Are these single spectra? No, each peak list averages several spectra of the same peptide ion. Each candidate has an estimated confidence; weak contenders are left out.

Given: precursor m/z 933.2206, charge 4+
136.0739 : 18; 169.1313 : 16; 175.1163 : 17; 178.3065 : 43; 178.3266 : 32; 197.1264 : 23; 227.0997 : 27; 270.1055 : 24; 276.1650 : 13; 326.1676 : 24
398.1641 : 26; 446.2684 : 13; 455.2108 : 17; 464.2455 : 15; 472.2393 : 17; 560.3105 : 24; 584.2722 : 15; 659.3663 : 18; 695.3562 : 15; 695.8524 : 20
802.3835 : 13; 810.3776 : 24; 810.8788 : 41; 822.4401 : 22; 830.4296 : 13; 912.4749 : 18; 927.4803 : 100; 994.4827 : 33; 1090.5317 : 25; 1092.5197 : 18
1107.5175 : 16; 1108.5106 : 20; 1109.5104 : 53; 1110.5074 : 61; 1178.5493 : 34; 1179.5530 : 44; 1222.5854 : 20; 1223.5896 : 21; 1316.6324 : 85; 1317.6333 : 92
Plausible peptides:
1. KGGVNVAAGTGISNYIN[Deamidated]TIPVEEQPEYPGNLELER - 35%
2. KGGVNVAAGTGISN[Deamidated]YINTIPVEEQPEYPGNLELER - 15%
3. KGGVN[Deamidated]VAAGTGISNYINTIPVEEQPEYPGNLELER - 5%
4. anything else - 45%
These differ only in where the modification sits.
Peak identities (first sequence): 175.1163 y1; 659.3663 y5; 830.4296 y7; 927.4803 y8; 464.2455 y8²⁺; 1090.5317 y9; 1316.6324 y11; 912.4749 b11; 695.3562 b15²⁺; 326.1676 int(PVE); 455.2108 int(PVEE); 136.0739 immonium Y; 695.8524 b15²⁺ isotope; 1317.6333 y11 isotope

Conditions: Source organism: Escherichia coli. The technique used to fragment the peptides was HCD.